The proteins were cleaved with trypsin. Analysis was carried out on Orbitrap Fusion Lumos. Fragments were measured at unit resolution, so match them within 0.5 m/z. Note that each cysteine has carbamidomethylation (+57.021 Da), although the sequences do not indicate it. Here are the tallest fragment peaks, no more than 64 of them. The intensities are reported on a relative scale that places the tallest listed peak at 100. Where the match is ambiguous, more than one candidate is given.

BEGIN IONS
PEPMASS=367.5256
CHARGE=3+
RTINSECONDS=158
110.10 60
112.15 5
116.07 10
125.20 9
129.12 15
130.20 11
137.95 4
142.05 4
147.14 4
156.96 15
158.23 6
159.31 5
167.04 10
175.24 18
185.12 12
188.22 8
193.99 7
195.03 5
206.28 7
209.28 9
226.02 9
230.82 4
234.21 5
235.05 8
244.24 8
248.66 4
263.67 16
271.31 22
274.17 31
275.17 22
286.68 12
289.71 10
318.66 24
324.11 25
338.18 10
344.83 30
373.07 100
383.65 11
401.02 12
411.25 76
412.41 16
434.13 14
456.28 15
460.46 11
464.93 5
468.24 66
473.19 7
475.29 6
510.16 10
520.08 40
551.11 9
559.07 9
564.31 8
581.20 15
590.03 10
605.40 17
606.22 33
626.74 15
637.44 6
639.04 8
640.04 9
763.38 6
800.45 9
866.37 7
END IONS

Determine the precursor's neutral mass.
M = (m/z − 1.00728) × 3 = 1099.555 Da.

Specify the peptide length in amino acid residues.
Its length is 9 residues.

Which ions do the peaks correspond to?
[(175.24, "y1"), (274.17, "y2"), (411.25, "y3"), (206.28, "y3++"), (468.24, "y4"), (235.05, "y4++"), (581.20, "y5"), (373.07, "b3"), (520.08, "b4"), (129.12, "a1"), (156.96, "y4+++ or y1-H2O"), (110.10, "immonium H"), (412.41, "y3 iso1")]

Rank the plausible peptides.
RTDM[+15.9949]LGHVR
Estimated probability: 0.99

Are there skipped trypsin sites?
1, namely after R1.

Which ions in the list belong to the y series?
y1, y2, y3, y4 and y5.